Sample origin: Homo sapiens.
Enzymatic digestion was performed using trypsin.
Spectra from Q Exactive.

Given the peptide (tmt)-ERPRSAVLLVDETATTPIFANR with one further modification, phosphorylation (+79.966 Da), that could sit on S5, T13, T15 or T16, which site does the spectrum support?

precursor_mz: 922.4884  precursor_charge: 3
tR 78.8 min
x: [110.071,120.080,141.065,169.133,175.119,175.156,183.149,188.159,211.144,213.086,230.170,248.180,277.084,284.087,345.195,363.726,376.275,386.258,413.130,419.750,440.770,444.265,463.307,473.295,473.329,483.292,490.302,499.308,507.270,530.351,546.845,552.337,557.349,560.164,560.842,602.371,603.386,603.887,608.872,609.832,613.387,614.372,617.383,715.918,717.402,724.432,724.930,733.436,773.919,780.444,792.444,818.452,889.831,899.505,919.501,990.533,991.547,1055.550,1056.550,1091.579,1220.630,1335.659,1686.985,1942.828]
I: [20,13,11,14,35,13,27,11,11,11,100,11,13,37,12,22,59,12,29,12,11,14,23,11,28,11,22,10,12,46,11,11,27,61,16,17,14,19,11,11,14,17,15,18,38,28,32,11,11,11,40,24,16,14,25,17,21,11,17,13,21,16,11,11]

When tested against b(10)^2+ at 715.918, y(11) at 1220.630 and y(12) at 1335.659, the placement at S5 holds and the placement at T13 does not. Take b(10)^2+ at 715.918, y(8) at 919.501 and y(11) at 1220.630: this evidence fits S5 and not T15. Modification at S5 explains y(7) at 818.452, y(8) at 919.501 and y(11) at 1220.630; modification at T16 does not. Assigned site S5: (tmt)-ERPRS(ph)AVLLVDETATTPIFANR.

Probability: 0.99
Fragment annotation: 175.119 [y(1)] | 507.270 [y(4)] | 717.402 [y(6)] | 818.452 [y(7)] | 919.501 [y(8)] | 990.533 [y(9)] | 1091.579 [y(10)] | 1220.630 [y(11)] | 1335.659 [y(12)] | 609.832 [b(8)^2+] | 715.918 [b(10)^2+] | 560.842 [b(8)-H3PO4^2+] | 617.383 [b(9)-H3PO4^2+] | 724.432 [b(11)-H3PO4^2+] | 889.831 [precursor-H3PO4^3+] | 120.080 [imm(F)] | 230.170 [intact tag] | 724.930 [b(11)-H3PO4^2+ iso1]